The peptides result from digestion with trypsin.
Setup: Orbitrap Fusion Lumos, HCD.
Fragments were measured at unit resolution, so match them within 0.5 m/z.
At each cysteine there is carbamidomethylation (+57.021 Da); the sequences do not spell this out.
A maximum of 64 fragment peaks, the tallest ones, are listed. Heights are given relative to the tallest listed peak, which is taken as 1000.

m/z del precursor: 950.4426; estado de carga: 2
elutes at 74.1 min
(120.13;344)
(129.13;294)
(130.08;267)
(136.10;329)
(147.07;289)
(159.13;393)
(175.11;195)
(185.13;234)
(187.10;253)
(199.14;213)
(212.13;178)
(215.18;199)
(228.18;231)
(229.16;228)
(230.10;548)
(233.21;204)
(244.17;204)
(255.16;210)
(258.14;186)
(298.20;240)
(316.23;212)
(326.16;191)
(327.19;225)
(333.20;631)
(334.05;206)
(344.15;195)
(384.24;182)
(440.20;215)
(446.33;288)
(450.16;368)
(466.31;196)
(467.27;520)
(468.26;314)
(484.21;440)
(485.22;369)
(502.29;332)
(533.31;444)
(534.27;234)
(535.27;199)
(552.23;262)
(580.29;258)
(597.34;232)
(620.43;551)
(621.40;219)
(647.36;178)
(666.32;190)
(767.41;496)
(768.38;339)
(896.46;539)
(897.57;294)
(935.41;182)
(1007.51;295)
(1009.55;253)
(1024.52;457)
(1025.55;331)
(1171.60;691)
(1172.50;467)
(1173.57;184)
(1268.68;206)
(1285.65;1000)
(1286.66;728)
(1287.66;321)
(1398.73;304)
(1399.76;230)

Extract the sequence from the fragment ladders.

Converting the precursor at m/z 950.4426 (2+) to neutral mass gives 1898.871 Da.

y fragments, read from the C-terminus, starting with one water and one proton (19.018):
y1 147.07: +128.05 = K/Q
y2 333.20: +186.13 = W
y3 446.33: +113.13 = L/I
y4 533.31: +86.98 = S
y5 620.43: +87.12 = S
y6 767.41: +146.98 = F
y7 896.46: +129.05 = E
y8 1024.52: +128.06 = K/Q
y9 1171.60: +147.08 = F
y10 1285.65: +114.05 = N
y11 1398.73: +113.08 = L/I
Last y ion to whole peptide (MH+): 501.15 = unidentified residues

From a start of one proton (1.007), the b ions read from the N-terminal end:
b2 230.10: +229.09 = a mass that would fit D + N, or K/Q + T
b3 344.15: +114.05 = N
b5 502.29: +158.14 = a mass that would fit A + S, or G + T

That gives {229.09}N{158.14}LNF(K/Q)EFSSLW(K/Q); these steps do not settle the rest. Read L as L or I.

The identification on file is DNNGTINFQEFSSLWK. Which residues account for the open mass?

229.09 = DN (calculated 229.070)
158.14 = GT (calculated 158.069)
Whole peptide: calculated 1898.880 Da, measured 1898.871.

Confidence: 99%
Fragment assignments:
147.07  y1 +K
333.20  y2 +W
446.33  y3 +L
533.31  y4 +S
620.43  y5 +S
767.41  y6 +F
896.46  y7 +E
1024.52  y8 +Q
1171.60  y9 +F
1285.65  y10 +N
1398.73  y11 +I
230.10  b2 +DN
344.15  b3 +N
502.29  b5 +GT
129.13  y1-H2O
1007.51  y8-NH3
1268.68  y10-NH3
212.13  b2-H2O
326.16  b3-H2O
327.19  b3-NH3
384.24  b4-NH3
484.21  b5-H2O
597.34  b6-H2O
316.23  a3 or y2-NH3
120.13  immonium F
159.13  immonium W
621.40  y5 M+1
897.57  y7 M+1
1025.55  y8 M+1
1172.50  y9 M+1
1286.66  y10 M+1
1399.76  y11 M+1